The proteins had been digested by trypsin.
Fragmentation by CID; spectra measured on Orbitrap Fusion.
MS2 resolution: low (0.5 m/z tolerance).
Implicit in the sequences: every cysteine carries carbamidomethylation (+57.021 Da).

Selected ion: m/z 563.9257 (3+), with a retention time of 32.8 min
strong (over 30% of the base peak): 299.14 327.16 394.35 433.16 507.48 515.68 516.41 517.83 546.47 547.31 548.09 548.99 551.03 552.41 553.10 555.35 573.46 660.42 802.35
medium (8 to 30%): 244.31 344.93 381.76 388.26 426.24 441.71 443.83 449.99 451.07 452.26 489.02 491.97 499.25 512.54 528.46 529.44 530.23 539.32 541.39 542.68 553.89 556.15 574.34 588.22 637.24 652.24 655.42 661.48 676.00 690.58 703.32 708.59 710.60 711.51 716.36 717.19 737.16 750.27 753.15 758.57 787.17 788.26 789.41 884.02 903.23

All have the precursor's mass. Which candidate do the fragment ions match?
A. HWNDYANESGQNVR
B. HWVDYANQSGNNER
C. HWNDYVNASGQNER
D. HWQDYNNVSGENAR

A
Counting the matched b and y ions gives 17 for A, 6 for B, 6 for C and 5 for D.

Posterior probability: 0.99
Peak assignments: 388.26 y3, 516.41 y4, 573.46 y5, 660.42 y6, 789.41 y7, 553.10 b4, 716.36 b5, 394.35 b6^2, 515.68 b8^2, 758.57 b13^2, 555.35 y5-H2O, 574.34 y5 13C, 661.48 y6 13C